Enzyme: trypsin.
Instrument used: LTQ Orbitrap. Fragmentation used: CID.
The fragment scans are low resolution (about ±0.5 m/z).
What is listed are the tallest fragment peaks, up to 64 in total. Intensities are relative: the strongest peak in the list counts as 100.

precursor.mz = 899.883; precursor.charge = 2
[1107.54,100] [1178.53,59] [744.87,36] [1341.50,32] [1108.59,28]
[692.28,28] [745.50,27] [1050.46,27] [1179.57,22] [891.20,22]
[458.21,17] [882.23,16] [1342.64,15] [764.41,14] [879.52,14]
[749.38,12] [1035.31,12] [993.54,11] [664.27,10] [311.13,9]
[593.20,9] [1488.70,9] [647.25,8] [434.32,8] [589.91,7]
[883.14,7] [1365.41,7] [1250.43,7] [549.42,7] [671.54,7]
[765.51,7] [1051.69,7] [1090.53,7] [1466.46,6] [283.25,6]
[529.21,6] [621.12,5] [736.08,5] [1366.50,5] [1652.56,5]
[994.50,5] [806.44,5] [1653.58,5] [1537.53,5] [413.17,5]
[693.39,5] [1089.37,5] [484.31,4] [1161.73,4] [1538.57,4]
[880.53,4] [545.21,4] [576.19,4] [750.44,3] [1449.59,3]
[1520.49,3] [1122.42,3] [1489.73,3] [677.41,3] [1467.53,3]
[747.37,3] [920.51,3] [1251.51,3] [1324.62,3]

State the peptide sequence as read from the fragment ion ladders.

The precursor is at m/z 899.883, its charge is 2+, and its neutral mass is 1797.751 Da.

The y series is read from the C-terminus and starts from water plus a proton (19.018):
y(n) 434.32: +415.30 = a gap (residues unknown)
y(n) 549.42: +115.10 = D
y(n) 677.41: +127.99 = K/Q
y(n) 764.41: +87.00 = S
y(n) 879.52: +115.11 = D
y(n) 993.54: +114.02 = N
y(n) 1050.46: +56.92 = G
y(n) 1107.54: +57.08 = G
y(n) 1178.53: +70.99 = A
y(n) 1341.50: +162.97 = Y
y(n) 1488.70: +147.20 = F
MH+ exceeds the last y ion by 310.06, corresponding to a gap (could be F + Y, or M(+15.99) + Y, in either order)

b ions read from the N-terminal end; the starting point is a proton (1.007):
b2 311.13: +310.12 = a gap (could be F + Y, or M(+15.99) + Y, in either order)
b3 458.21: +147.08 = F
b(n) 692.28: +234.07 = a gap (residues unknown)
b(n) 749.38: +57.10 = G
b(n) 806.44: +57.06 = G
b(n) 920.51: +114.07 = N
b(n) 1035.31: +114.80 = D
b(n) 1122.42: +87.11 = S
b(n) 1250.43: +128.01 = K/Q
b(n) 1537.53: +287.10 = a gap (could be M + R, or T + W, in either order)
b(n) 1652.56: +115.03 = D
Difference between MH+ less water and the last b ion: 128.19 = K/Q

b 1537.53 plus y 434.32 differs from the neutral mass plus two protons by 172.08 = a gap (could be A + T, or D + G, in either order)

These singly charged ions give only part of the sequence: [310.12 Da]FYAGGNDS(K/Q)D[172.08 Da]D(K/Q).

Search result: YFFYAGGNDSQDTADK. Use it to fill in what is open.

Gap 310.12 -> YF (310.132)
Gap 172.08 -> TA (172.085)
The peptide's calculated mass is 1797.748 Da.

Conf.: confident
Peak labels:
* 283.25 = a2
* 311.13 = b2
* 434.32 = y4
* 458.21 = b3
* 549.42 = y5
* 589.91 = y12++
* 593.20 = a4
* 664.27 = a5
* 671.54 = y13++
* 677.41 = y6
* 692.28 = b5
* 693.39 = b5 isotope
* 744.87 = y14++
* 747.37 = y7-NH3
* 749.38 = b6
* 750.44 = b6 isotope
* 764.41 = y7
* 765.51 = y7 isotope
* 806.44 = b7
* 879.52 = y8
* 880.53 = y8 isotope
* 891.20 = parent-H2O++
* 920.51 = b8
* 993.54 = y9
* 994.50 = y9 isotope
* 1035.31 = b9
* 1050.46 = y10
* 1090.53 = y11-NH3
* 1107.54 = y11
* 1108.59 = y11 isotope
* 1122.42 = b10
* 1178.53 = y12
* 1179.57 = y12 isotope
* 1250.43 = b11
* 1251.51 = b11 isotope
* 1324.62 = y13-NH3
* 1341.50 = y13
* 1342.64 = y13 isotope
* 1449.59 = b13-NH3
* 1488.70 = y14
* 1489.73 = y14 isotope
* 1537.53 = b14
* 1538.57 = b14 isotope
* 1652.56 = b15
* 1653.58 = b15 isotope